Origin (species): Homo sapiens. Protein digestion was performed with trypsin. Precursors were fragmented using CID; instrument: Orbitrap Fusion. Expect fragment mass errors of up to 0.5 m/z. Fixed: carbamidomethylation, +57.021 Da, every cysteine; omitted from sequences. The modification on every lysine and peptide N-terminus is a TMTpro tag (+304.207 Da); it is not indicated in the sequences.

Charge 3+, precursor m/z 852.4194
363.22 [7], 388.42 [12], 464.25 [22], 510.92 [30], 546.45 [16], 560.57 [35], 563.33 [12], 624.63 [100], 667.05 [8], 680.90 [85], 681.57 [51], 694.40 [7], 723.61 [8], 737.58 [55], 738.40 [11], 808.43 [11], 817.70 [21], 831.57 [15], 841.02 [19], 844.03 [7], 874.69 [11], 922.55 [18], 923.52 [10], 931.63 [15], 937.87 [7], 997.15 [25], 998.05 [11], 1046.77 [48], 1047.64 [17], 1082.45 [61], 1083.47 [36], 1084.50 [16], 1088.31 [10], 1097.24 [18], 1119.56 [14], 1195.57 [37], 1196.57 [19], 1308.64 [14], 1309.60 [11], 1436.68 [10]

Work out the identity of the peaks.
363.22 = y3, 464.25 = y4, 563.33 = y5, 694.40 = y6, 808.43 = y7, 1082.45 = y9, 1195.57 = y10, 1308.64 = y11, 1436.68 = y12, 388.42 = b4++, 510.92 = b7++, 1119.56 = b8, 560.57 = b8++, 624.63 = b9++, 680.90 = b10++, 737.58 = b11++, 817.70 = b12++, 874.69 = b13++, 931.63 = b14++, 997.15 = b15++, 1046.77 = b16++, 1097.24 = b17++, 1088.31 = b17-H2O++, 922.55 = y8 or b14-H2O++, 1083.47 = y9 isotope, 1196.57 = y10 isotope, 1309.60 = y11 isotope

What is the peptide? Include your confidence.
AFHDMGGVQLICNNMVTSTR
Probability correct: 0.99

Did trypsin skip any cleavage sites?
The peptide contains none.